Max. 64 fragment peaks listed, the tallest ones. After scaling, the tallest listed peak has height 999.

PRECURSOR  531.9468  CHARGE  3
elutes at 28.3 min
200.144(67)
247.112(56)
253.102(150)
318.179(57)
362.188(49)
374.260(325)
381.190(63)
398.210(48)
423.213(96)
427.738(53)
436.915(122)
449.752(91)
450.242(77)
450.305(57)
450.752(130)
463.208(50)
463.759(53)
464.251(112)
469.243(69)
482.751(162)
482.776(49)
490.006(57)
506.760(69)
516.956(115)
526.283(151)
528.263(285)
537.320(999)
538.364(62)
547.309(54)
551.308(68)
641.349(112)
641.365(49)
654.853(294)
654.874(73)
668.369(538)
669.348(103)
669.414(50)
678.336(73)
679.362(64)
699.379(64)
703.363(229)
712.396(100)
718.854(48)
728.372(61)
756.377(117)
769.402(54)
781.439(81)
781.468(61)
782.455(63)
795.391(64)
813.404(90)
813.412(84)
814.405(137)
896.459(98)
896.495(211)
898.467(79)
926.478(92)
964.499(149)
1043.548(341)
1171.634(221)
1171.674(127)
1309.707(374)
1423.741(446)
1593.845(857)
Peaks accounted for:
374.260  y3
381.190  internal-DHK
526.283  parent-NH3+++
528.263  internal-DHKF
537.320  y4
551.308  b4
654.853  y10++
668.369  y5
703.363  y11-H2O++
781.439  y6
795.391  b6-H2O
813.404  b6
896.459  y7
926.478  b7
1043.548  y8
1171.634  y9
1423.741  y11
Match: [Carbamidomethyl]-IDHKFDLMYAKR - about even, 55% or ID[Carbamidomethyl]HKFDLMYAKR - less likely, 30%
Localization is not certain.
Measured neutral mass: 1592.819 Da

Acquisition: Species of origin: Arabidopsis thaliana. Experimental condition: material: seedlings; time: 10 days; extract: anti-GFP immunoprecipitation. Digestion protease: trypsin. Acquired on timsTOF Pro with CID.